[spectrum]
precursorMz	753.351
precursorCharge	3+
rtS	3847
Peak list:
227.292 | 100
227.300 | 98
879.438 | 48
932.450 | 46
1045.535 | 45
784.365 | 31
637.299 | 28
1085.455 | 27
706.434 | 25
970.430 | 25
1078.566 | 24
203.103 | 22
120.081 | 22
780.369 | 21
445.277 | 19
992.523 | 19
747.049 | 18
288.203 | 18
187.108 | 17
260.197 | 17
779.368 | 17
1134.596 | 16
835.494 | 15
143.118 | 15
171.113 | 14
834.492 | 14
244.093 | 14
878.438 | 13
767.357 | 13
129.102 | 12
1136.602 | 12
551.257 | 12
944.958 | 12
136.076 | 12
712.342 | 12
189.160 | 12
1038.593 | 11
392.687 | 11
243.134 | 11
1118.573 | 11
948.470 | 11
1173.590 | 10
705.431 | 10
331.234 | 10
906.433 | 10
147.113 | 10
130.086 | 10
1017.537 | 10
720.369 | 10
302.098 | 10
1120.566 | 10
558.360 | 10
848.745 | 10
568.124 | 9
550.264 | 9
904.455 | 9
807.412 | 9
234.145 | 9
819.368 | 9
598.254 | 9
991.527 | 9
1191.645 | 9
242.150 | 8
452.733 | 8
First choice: no reliable match

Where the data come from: The sample is from Homo sapiens. The digestion used trypsin. Setup: Orbitrap Exploris 480, HCD.